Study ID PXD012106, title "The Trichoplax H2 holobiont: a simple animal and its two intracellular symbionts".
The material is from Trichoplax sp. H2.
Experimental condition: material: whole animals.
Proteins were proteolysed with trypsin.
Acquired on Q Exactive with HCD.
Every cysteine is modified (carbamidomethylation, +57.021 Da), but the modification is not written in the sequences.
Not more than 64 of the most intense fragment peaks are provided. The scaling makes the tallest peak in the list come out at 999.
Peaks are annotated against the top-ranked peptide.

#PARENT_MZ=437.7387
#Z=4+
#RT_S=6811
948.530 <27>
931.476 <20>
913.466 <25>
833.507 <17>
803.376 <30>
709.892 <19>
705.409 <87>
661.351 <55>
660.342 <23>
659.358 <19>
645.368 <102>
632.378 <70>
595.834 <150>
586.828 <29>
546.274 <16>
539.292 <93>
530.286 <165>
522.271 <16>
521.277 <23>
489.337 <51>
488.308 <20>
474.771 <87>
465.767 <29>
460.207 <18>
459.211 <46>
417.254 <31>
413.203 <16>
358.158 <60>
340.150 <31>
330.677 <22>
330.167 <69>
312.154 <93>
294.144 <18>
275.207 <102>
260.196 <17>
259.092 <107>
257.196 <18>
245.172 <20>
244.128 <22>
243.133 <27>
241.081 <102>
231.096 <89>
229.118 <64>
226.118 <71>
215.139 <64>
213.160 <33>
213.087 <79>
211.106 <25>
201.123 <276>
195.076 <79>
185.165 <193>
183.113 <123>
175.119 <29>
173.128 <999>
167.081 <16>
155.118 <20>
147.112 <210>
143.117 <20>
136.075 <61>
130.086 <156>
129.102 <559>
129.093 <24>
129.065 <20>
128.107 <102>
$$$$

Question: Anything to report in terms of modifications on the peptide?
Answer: No, there is none to report.

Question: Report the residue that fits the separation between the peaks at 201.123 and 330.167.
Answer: The interval measures 129.044 and matches glutamate (E), residue mass 129.043.

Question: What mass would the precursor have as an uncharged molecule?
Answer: From (m/z − 1.00728) × 4 we get 1746.926 Da.

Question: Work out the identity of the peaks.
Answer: y1 +K 147.112, y2 +K 275.207, y4 +TI 489.337, y4²⁺ 245.172, y6 +TD 705.409, y7 +K 833.507, y7²⁺ 417.254, y8 +D 948.530, y8²⁺ 474.771, y9²⁺ +E 539.292, y10²⁺ +I 595.834, y11²⁺ +V 645.368, y12²⁺ +E 709.892, b2 +TV 201.123, b3 +E 330.167, b4 +E 459.211, b9²⁺ 522.271, y1-H2O 129.102, y1-NH3 130.086, y2-H2O 257.196, y8-H2O²⁺ 465.767, y9-H2O²⁺ 530.286, y10-H2O²⁺ 586.828, b2-H2O 183.113, b3-H2O 312.154, a2 173.128, internal-VI-CO 185.165, internal-VE-H2O 211.106, internal-VI 213.160, internal-TI 215.139, internal-VE 229.118, internal-EE-CO 231.096, internal-EE-H2O 241.081, internal-IE 243.133, internal-DK 244.128, internal-EE 259.092, internal-VEE-H2O 340.150, internal-VEE 358.158

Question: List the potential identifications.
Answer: TVEEVIEDKTDTIKK (confident)

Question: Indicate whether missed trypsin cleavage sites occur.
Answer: It contains 2, located after K9 and K14.

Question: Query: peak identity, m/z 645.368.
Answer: m/z 645.368 is labelled y11²⁺, which refers to the last 11 residues (VIEDKTDTIKK), charge 2+.

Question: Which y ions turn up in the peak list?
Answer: y1, y2, y4, y6, y7, y8, y9, y10, y11 and y12.